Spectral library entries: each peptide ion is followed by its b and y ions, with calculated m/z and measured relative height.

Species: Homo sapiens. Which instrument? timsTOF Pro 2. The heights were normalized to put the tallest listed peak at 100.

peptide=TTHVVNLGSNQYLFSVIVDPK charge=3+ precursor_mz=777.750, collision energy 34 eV
1427.728 = 37 <b13> / 1308.720 = 27 <y11> / 1151.580 = 13 <b11> /
1017.598 = 36 <y9> / 909.479 = 46 <b9> / 904.514 = 33 <y8> /
880.952 = 82 <b16++> / 831.418 = 50 <b15++> / 822.447 = 49 <b8> /
783.912 = 51 <y14++> / 757.445 = 37 <y7> / 714.367 = 48 <b13++> /
670.413 = 62 <y6> / 657.826 = 78 <b12++> / 652.341 = 6 <b6> /
576.294 = 70 <b11++> / 571.345 = 57 <y5> / 512.265 = 97 <b10++> /
458.261 = 44 <y4> / 411.727 = 100 <b8++> / 359.193 = 41 <y3> /
244.166 = 74 <y2>

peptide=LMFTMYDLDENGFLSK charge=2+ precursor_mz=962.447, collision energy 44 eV
1690.749 = 17 <b14> / 1532.694 = 35 <y13> / 1431.646 = 24 <y12> /
1373.575 = 33 <b11> / 1300.606 = 24 <y11> / 1137.542 = 26 <y10> /
1022.515 = 44 <y9> / 909.431 = 29 <y8> / 902.379 = 43 <b7> /
794.404 = 33 <y7> / 665.362 = 20 <y6> / 624.288 = 16 <b5> /
551.319 = 43 <y5> / 493.248 = 100 <b4> / 392.200 = 45 <b3> /
347.229 = 52 <y3> / 245.132 = 46 <b2>

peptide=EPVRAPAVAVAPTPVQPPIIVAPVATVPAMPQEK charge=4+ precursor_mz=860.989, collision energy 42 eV
1338.709 = 15 <y13> / 1170.619 = 13 <y11> / 1061.610 = 43 <b11> /
1000.513 = 38 <y9> / 990.573 = 31 <b10> / 929.529 = 45 <y18++> /
891.505 = 61 <b9> / 820.468 = 45 <b8> / 800.397 = 50 <y7> /
703.344 = 26 <y6> / 634.339 = 49 <y12++> / 632.307 = 45 <y5> /
553.309 = 32 <b5> / 531.309 = 47 <b11++> / 501.267 = 50 <y4> /
495.790 = 78 <b10++> / 482.272 = 32 <b4> / 410.737 = 65 <b8++> /
400.702 = 100 <y7++>

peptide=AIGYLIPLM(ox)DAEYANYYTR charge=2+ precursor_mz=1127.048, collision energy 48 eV
1622.716 = 19 <y13> / 1525.663 = 26 <y12> / 1265.543 = 9 <y10> /
1150.516 = 22 <y9> / 1103.581 = 43 <b10> / 988.554 = 26 <b9> /
841.518 = 23 <b8> / 728.434 = 33 <b7> / 631.381 = 100 <b6> /
518.297 = 59 <b5> / 405.213 = 93 <b4>

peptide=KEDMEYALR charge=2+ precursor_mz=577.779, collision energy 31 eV
1026.456 = 72 <y8> / 980.439 = 40 <b8> / 897.413 = 93 <y7> /
867.355 = 46 <b7> / 796.318 = 100 <b6> / 782.387 = 67 <y6> /
651.346 = 72 <y5> / 522.303 = 99 <y4> / 359.240 = 90 <y3>

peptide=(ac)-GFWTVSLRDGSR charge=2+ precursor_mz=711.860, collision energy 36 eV
1161.569 = 93 <b10> / 990.533 = 57 <y9> / 790.417 = 52 <y7> /
703.385 = 47 <y6> / 590.300 = 68 <y5> / 262.151 = 100 <y2>

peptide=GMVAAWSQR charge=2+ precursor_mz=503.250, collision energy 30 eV
817.432 = 97 <y7> / 718.363 = 100 <y6> / 647.326 = 90 <y5> /
576.289 = 72 <y4> / 390.210 = 61 <y3>